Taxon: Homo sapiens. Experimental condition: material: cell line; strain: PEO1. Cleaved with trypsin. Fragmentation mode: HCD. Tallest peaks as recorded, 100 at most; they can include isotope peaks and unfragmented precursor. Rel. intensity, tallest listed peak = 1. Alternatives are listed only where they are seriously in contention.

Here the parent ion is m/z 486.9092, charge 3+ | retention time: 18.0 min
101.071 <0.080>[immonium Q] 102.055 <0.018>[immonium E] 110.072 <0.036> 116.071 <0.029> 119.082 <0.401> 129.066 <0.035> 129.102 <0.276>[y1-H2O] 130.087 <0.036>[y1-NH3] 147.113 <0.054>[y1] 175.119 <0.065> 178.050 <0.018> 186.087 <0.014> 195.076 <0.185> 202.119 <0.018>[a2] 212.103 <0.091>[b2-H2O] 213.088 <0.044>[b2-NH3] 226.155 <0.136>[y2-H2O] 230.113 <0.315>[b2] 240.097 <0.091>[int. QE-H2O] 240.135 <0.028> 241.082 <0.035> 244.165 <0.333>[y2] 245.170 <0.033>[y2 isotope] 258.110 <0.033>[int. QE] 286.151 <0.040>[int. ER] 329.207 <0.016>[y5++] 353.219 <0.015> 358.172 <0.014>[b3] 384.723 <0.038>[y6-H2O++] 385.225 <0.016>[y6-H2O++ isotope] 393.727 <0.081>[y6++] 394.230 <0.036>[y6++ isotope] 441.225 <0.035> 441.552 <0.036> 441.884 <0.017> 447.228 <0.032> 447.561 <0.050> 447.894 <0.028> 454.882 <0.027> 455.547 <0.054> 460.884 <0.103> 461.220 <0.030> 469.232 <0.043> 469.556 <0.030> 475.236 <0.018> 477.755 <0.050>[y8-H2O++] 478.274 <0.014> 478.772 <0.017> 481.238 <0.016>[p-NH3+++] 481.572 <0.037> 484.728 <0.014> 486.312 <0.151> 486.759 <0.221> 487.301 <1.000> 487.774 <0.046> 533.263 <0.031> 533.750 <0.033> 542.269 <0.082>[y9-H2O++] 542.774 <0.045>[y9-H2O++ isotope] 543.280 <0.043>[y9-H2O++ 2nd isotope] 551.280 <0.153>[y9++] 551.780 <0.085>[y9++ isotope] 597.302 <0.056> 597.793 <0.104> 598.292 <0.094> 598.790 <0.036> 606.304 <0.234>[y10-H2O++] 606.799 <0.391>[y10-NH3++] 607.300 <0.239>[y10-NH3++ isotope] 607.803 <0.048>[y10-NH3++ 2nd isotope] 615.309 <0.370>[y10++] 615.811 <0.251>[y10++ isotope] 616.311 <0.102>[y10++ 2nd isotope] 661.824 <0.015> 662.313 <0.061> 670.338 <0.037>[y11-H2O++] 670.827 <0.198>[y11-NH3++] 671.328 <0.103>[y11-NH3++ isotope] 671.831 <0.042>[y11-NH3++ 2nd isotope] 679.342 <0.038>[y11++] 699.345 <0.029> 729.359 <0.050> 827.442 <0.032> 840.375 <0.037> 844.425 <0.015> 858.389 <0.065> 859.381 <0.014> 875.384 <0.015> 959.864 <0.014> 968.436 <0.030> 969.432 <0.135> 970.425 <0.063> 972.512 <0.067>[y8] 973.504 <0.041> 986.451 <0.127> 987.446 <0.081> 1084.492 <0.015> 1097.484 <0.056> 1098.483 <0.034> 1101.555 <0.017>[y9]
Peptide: TQQEGEEREKPK (0.99)
Calculated mass: 1457.7110 Da | Precursor error: -3.6 ppm | Taxon: Homo sapiens | Precursor neutral mass: 1457.706 Da | Residues the ladder does not order: G5-E6, R8-K10